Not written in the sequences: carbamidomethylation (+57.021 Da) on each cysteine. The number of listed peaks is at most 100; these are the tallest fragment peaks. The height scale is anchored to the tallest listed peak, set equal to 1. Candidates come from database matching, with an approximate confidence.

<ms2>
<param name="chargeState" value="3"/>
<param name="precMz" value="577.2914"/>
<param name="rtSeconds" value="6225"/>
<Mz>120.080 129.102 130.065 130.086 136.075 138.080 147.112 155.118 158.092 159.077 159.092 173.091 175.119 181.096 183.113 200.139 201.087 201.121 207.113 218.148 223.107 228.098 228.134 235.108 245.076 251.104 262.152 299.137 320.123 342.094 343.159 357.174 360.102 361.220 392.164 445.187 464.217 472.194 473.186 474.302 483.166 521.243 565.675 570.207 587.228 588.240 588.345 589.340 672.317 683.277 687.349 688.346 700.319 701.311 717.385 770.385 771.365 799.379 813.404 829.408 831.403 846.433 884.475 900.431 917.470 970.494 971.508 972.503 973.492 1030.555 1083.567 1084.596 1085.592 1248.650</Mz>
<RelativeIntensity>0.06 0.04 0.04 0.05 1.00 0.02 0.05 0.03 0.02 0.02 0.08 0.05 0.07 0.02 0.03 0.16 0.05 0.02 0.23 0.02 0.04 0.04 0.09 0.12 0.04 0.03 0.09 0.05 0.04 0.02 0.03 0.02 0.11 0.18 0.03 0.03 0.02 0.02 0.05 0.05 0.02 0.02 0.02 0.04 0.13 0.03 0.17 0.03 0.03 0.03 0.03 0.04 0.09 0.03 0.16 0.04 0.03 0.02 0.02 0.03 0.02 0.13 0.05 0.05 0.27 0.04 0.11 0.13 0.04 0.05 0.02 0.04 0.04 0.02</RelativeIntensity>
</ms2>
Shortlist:
- NLDEDIIAEENIVSR | 0.99
Mods: none
Molecular formula: C72H120N20O29
Bonds covered: 12 of 14
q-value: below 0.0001
Taxon: Homo sapiens
Specificity: one end was not made by the enzyme
Order taken from the database: N1-L2, E4-D5
Interpreted peaks:
917.47: y(8)
361.22: y(3)
588.35: y(5)
200.14: a(2)
717.39: y(6)
846.43: y(7)
587.23: b(5)
360.10: int. DED
228.13: b(2)
262.15: y(2)
700.32: b(6)
175.12: y(1)
900.43: y(8)-NH3
474.30: y(4)
473.19: int. LDED
1030.56: y(9)
570.21: b(5)-NH3
672.32: a(6)
343.16: b(3)
829.41: y(7)-NH3
357.17: int. ENI
342.09: int. DED-H2O
813.40: b(7)
158.09: y(1)-NH3

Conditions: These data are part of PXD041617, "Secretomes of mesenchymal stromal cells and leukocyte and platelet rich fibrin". The sample was obtained from Homo sapiens. Conditions of this sample: material: L-PRF conditioned medium; extract: conditioned medium, 3 kDa ultrafiltration. Peptides were produced with trypsin as the protease. Fragment spectra were generated by HCD and measured on LTQ Orbitrap Elite.